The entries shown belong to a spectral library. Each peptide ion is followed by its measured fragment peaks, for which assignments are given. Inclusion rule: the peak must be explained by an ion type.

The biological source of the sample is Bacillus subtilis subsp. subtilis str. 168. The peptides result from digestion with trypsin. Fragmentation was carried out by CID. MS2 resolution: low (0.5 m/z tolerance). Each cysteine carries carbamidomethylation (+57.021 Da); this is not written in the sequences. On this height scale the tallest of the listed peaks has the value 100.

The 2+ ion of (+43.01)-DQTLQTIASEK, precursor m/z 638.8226
276.1 4 y2
287.1 4 b2
363.1 30 y3
370.2 9 b3-H2O
388.1 10 b3
434.3 27 y4
483.1 51 b4-H2O
501.1 17 b4
547.4 12 y5
559.9 13 y10++
629.8 100 precursor-H2O++
648.4 17 y6
730.3 11 b6
758.5 15 y7-H2O
776.4 68 y7
825.4 29 b7-H2O
843.4 14 b7
871.6 9 y8-H2O
889.6 15 y8
896.6 6 b8-H2O
914.5 32 b8
990.7 14 y9
1112.4 7 b10-H2O
Estimated confidence: strong

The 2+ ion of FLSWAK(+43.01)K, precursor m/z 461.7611
233.1 27 a2
261.1 24 b2
348.2 7 b3
389.3 4 y3
453.0 70 precursor-H2O++
516.4 3 b4-H2O
575.4 10 y4
644.4 3 y5-H2O
645.4 5 y5-NH3
662.4 100 y5
663.5 6 y5 13C
775.6 2 y6
776.5 3 b6
Estimated confidence: strong

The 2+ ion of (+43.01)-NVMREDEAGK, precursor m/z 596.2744
204.1 12 y2
275.1 14 y3
404.2 18 y4
468.4 5 y8++
519.3 5 y5
587.0 100 precursor-H2O++
648.3 5 y6
673.3 4 b5
788.4 45 b6
789.4 11 b6 13C
804.5 5 y7
900.4 18 b7-NH3
917.4 40 b7
935.4 9 y8
971.5 5 b8-NH3
988.4 32 b8
989.5 13 b8 13C
1028.5 9 b9-NH3
Estimated confidence: strong

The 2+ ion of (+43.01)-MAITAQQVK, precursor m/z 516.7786
175.0 9 b1
246.1 23 b2 or y2
331.2 11 a3
359.2 26 b3
374.2 7 y3
460.2 21 b4
502.3 38 y4
507.6 65 precursor-H2O++
573.3 28 y5
674.4 100 y6
675.3 4 y6 13C
787.5 24 y7
858.5 18 y8
886.5 33 b8
Estimated confidence: strong